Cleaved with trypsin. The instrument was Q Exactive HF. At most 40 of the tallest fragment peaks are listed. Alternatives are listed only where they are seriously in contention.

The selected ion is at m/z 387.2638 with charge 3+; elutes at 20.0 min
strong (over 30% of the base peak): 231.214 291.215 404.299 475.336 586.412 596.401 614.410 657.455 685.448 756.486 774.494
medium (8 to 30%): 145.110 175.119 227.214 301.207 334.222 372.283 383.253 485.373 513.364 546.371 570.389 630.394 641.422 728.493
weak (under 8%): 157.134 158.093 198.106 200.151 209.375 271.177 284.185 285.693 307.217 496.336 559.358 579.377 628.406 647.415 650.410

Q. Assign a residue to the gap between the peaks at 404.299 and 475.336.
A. The gap equals 71.037 and corresponds to alanine (A), which has a residue mass of 71.037.

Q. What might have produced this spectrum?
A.
  (itraq4)-RVLTAALK(itraq4) (99%)

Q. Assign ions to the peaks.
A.
y1: 291.22
y2: 404.30
y3: 475.34
y4: 546.37
y5: 647.42
b1: 301.21
b3: 513.36
b4: 614.41
b5: 685.45
b6: 756.49
y5-NH3: 630.39
b2-NH3: 383.25
b3-NH3: 496.34
b4-H2O: 596.40
b5-H2O++: 334.22
a2: 372.28
a3: 485.37
a4: 586.41
a5: 657.46
a6: 728.49
cleaved tag: 145.11